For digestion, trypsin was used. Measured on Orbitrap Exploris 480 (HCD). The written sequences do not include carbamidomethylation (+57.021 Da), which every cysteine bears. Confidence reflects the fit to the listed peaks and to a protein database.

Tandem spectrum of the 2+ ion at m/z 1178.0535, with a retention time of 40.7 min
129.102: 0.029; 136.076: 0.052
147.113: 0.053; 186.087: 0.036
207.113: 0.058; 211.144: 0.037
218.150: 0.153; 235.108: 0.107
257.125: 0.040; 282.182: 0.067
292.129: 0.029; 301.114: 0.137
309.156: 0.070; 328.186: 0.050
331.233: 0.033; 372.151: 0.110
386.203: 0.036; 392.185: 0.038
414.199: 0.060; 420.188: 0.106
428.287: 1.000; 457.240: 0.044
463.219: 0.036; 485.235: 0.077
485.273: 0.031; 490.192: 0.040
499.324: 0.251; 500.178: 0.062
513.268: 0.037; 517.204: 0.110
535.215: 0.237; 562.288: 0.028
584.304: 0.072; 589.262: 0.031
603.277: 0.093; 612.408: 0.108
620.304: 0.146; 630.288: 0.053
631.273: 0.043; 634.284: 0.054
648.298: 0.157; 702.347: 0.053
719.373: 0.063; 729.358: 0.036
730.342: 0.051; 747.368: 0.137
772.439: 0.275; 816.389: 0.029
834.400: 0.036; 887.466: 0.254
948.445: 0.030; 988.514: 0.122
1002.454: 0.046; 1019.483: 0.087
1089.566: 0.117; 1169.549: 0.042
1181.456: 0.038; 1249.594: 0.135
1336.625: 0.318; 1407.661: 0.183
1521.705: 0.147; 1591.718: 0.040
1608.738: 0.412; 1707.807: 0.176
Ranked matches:
* YAGQDIVSNASCTTN[Deamidated]CLAPLAK [99%]
Precursor error: +1.8 ppm
Explained intensity: 88%
Bond coverage: 20 of 21
Measured neutral mass: 2354.092 Da
Identified fragments:
129.102 y1-H2O
136.076 imm(Y)
147.113 y1
186.087 internal GQ
207.113 a2
211.144 internal PL
218.150 y2
235.108 b2
257.125 internal AGQ
282.182 internal LAP
292.129 b3
301.114 internal GQD
328.186 internal DIV
331.233 y3
372.151 internal AGQD
414.199 internal GQDI
420.188 b4
428.287 y4
499.324 y5
517.204 b5-H2O
535.215 b5
612.408 y6
620.304 a6
630.288 b6-H2O
631.273 b6-NH3
648.298 b6
719.373 a7
729.358 b7-H2O
730.342 b7-NH3
747.368 b7
772.439 y7
816.389 b8-H2O
834.400 b8
887.466 y8
948.445 b9
988.514 y9
1002.454 b10-NH3
1019.483 b10
1089.566 y10
1169.549 prec-NH3^2+
1249.594 y11
1336.625 y12
1407.661 y13
1521.705 y14
1591.718 y15-NH3
1608.738 y15
1707.807 y16